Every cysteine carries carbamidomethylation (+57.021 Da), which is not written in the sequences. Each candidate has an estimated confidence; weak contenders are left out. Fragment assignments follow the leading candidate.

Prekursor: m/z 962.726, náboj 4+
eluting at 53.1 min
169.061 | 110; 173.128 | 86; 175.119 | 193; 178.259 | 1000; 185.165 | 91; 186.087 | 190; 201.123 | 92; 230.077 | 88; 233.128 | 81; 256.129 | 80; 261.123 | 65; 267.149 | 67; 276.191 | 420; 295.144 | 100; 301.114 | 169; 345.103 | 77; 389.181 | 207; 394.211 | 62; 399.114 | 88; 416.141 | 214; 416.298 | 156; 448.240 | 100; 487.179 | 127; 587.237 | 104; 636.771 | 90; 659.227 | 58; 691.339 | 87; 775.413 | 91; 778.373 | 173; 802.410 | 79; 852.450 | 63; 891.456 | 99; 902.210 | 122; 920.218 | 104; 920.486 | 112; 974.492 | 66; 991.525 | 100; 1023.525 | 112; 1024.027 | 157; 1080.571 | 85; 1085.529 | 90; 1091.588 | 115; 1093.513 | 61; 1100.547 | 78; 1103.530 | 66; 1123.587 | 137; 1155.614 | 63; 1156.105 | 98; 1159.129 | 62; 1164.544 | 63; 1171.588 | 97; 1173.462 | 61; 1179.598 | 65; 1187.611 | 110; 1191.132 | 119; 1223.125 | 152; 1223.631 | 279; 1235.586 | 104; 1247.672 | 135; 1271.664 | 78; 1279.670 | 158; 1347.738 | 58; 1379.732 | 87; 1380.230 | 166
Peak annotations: b2-NH3 169.061 | y1 175.119 | b2 186.087 | int GDG 230.077 | b3 301.114 | int NDD 345.103 | b4-NH3 399.114 | b4 416.141 | y3 416.298 | b5 487.179 | b7 659.227 | y6 775.413 | y16++ 852.450 | y19-CH4SO++ 991.525 | y19++ 1023.525 | y19++ isotope 1024.027 | y21-CH4SO++ 1091.588 | y9 1093.513 | y10-CH4SO 1100.547 | y21++ 1123.587 | y22-CH4SO++ 1155.614 | y10 1164.544 | y11-CH4SO 1171.588 | b13-H2O 1173.462 | y22++ 1187.611 | y23-CH4SO++ 1191.132 | y23++ 1223.125 | y23++ isotope 1223.631 | y11 1235.586 | y24-CH4SO++ 1247.672 | y24++ 1279.670 | y26-CH4SO++ 1347.738 | y26++ 1379.732 | y26++ isotope 1380.230
Possible sequences:
1. ANDDAGDGTTTATVLAQSIVNEGLKAVAAGM(ox)NPM(ox)DLKR: 90%
Molecular formula: C158H267N47O60S2 | Monoisotopic mass: 3846.8728 Da | Share of listed intensity explained: 50% | Cleavages seen: 18 of 37 | Observed mass: 3846.875 Da | Order taken from the database: A1-N2, G6-D7, G8-A12, T13-V14, S18-I19, V20-E22, G23-V27, G30-N32, P33-D35, L36-K37

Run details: The digest was prepared with trypsin. Instrument = Orbitrap Fusion Lumos; fragmentation = HCD.